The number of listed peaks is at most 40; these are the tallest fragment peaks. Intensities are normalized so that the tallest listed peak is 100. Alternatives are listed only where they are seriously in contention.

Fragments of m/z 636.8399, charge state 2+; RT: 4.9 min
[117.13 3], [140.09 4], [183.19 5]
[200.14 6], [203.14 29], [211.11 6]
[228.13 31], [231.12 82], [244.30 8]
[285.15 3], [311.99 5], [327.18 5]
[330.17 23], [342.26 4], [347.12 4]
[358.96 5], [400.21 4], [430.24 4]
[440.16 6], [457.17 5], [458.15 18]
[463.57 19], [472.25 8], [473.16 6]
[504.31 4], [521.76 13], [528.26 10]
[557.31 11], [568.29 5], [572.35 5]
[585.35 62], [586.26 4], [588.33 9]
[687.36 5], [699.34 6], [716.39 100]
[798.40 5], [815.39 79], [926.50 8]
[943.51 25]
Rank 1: TEVQVMGGARPK (99%)
Chemical formula: C53H93N17O17S
Monoisotopic mass: 1271.6656 Da
Mass error: -0.3 ppm
Intensity explained: 79%
Backbone bonds with an ion: 8 of 11
Measured neutral mass: 1271.665 Da
Order not fixed by the main ion series: T1-E2, G8-A9, P11-K12
Ions assigned: 203.14 (a2), 231.12 (b2), 244.30 (y2), 330.17 (b3), 400.21 (y3), 430.24 (a4), 440.16 (b4-H2O), 458.15 (b4), 472.25 (y9++), 521.76 (y10++), 528.26 (y5), 557.31 (b5), 568.29 (y6-NH3), 585.35 (y6), 586.26 (y6 iso1), 699.34 (y7-NH3), 716.39 (y7), 798.40 (y8-NH3), 815.39 (y8), 926.50 (y9-NH3), 943.51 (y9)

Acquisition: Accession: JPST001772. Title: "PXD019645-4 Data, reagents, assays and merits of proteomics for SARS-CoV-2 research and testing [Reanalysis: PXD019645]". Cell lysates digested, fractionated, analysed by LC-MS/MS on an Orbitrap Fusion Lumos. The peptides come from proteins digested with trypsin. Spectra from Orbitrap Fusion Lumos. Fragments were measured at unit resolution, so match them within 0.5 m/z.